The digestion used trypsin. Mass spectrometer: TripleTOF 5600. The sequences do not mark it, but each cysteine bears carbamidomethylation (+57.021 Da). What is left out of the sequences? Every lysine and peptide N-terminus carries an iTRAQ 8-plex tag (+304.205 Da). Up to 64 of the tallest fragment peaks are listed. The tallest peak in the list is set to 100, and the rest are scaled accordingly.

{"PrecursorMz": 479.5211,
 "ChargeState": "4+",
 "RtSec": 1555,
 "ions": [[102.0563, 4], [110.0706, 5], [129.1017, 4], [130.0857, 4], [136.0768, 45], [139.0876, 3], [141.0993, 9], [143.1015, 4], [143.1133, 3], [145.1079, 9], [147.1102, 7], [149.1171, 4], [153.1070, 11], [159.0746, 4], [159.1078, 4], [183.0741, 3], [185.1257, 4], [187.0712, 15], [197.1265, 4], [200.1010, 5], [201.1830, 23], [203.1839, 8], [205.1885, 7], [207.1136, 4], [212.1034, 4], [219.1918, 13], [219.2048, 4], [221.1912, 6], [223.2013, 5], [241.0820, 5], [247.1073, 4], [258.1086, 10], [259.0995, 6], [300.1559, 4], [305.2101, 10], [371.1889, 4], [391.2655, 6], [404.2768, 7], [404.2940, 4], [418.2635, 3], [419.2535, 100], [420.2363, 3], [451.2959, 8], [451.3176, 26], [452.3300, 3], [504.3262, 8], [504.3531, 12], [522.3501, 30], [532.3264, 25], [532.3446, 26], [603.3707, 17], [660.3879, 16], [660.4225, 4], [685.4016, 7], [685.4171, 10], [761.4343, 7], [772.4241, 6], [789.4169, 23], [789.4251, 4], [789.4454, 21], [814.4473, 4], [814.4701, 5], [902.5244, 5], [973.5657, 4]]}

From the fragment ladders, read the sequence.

Taking the precursor at m/z 479.5211 with its charge of 4+, we get a neutral mass of 1914.055 Da.

y ions in order from the C-terminus, measured from water plus a proton (19.018):
y1 451.3176: +432.2998 = K(+304.21)
y2 522.3501: +71.0325 = A
y3 685.4171: +163.0670 = Y
y4 814.4701: +129.0530 = E
Step from the last y ion to MH+: 1100.59 = a stretch of undetermined residues

b series | from N-terminus | start H+ (1.007):
b1 419.2535: +418.2462 = N with the terminal +304.21
b2 532.3446: +113.0911 = L/I
b3 603.3707: +71.0261 = A
b4 660.3879: +57.0172 = G
b5 789.4454: +129.0575 = E
b6 902.5244: +113.0790 = L/I
b7 973.5657: +71.0413 = A

The complement of y 814.4701 lies 128.03 from b 973.5657: Q

So the match is NLAGEIAQEYAK, and its mass works out to 1914.067 Da. The masses do not tell L from I, so that choice is not read from the ladders.

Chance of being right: 0.99
Fragment assignments:
imm(E) 102.06
imm(Y) 136.08
internal GE-28 159.07
internal LA 185.13
internal GE 187.07
internal AQ 200.10
internal QE 258.11
internal GEI 300.16
cleaved tag 305.21
internal LAGE 371.19
a1 391.27
b1 419.25
y1 451.32
a2 504.35
y2 522.35
b2 532.34
b3 603.37
b4 660.39
y3 685.42
a5 761.43
b5-17 772.42
b5 789.45
y4 814.47
b6 902.52
b7 973.57